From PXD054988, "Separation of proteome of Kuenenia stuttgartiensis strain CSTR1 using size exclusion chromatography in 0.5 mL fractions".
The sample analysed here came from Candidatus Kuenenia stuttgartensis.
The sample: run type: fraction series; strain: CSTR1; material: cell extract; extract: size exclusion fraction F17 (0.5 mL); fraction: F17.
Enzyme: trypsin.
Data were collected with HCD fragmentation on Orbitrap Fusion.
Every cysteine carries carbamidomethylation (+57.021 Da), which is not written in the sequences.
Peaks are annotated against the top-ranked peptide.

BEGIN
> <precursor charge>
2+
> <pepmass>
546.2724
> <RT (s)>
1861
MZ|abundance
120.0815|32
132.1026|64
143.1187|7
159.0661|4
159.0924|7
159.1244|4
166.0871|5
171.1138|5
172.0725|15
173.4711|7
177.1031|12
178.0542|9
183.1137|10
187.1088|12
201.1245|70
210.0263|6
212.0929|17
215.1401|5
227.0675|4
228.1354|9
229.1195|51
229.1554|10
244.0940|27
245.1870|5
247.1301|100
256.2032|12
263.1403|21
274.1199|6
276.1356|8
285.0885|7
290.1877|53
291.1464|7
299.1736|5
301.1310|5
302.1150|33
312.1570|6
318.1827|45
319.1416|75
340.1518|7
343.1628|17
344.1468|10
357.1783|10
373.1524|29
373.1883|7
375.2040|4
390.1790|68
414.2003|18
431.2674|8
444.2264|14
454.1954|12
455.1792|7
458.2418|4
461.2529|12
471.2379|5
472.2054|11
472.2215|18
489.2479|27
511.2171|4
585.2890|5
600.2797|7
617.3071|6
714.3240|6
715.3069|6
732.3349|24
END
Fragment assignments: y1 +L 132.1026; y2 +D 247.1301; b2 +NG 172.0725; b3 +F 319.1416; b4 +A 390.1790; b5 +V 489.2479; b6 +Q 617.3071; b7 +D 732.3349; y2-H2O 229.1195; y5-H2O 585.2890; b3-H2O 301.1310; b3-NH3 302.1150; b4-NH3 373.1524; b5-H2O 471.2379; b5-NH3 472.2215; b6-NH3 600.2797; b7-H2O 714.3240; b7-NH3 715.3069; a3 291.1464; a5 461.2529; internal-AV-CO 143.1187; internal-AV 171.1138; internal-VQ 228.1354; internal-QD 244.0940; internal-GFA 276.1356; internal-AVQ 299.1736; internal-FAV 318.1827; internal-VQD 343.1628; internal-DID 344.1468; internal-QDI 357.1783; internal-GFAV 375.2040; internal-AVQD 414.2003; internal-QDID 472.2054; Imm-F 120.0815
Top hit: NGFAVQDIDL, 0.99
Molecular formula: C48H74N12O17; Mass error: +0.7 ppm; Intensity explained: 69%; Backbone bonds with an ion: 8 of 9; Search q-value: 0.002; Protein's organism: Kuenenia stuttgartiensis; Order not fixed by the main ion series: N1-G2